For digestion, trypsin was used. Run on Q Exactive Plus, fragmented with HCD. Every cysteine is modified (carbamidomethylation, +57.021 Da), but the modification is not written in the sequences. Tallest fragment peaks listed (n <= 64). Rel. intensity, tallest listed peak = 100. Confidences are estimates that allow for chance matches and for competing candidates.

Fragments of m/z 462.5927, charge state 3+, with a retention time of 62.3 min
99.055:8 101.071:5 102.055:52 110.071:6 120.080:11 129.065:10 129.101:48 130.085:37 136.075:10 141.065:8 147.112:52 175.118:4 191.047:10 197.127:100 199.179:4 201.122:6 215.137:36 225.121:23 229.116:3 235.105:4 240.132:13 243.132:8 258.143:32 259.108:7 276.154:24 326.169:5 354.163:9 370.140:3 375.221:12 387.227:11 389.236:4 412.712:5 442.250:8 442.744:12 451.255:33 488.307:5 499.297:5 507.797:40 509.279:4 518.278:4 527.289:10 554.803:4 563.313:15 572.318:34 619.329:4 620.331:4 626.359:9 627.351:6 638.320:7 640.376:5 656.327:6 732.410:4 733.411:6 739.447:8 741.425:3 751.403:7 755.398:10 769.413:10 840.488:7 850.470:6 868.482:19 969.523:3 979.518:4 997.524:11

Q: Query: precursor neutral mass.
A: Using (m/z − 1.00728) × 3, the mass is 1384.756 Da.

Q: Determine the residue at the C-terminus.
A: Residue: lysine (K).

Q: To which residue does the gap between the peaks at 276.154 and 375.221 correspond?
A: They sit 99.067 apart, and that matches valine (V) (residue mass 99.068).

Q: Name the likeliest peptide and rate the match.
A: ELEIQREIVEK, 0.99

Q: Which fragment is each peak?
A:
147.112: y1
276.154: y2
375.221: y3
488.307: y4
387.227: y6++
451.255: y7++
507.797: y8++
572.318: y9++
243.132: b2
769.413: b6
620.331: b10++
129.101: y1-H2O
130.085: y1-NH3
258.143: y2-H2O
442.250: y7-H2O++
442.744: y7-NH3++
563.313: y9-H2O++
225.121: b2-H2O
354.163: b3-H2O
751.403: b6-H2O
102.055: a1
215.137: a2
741.425: a6
201.122: VE-CO internal
229.116: VE internal
527.289: EIQR internal
101.071: imm Q

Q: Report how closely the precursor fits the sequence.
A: With a calculated m/z of 462.5927, the error comes to +0.1 ppm.

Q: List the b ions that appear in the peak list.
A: b2, b6 and b10.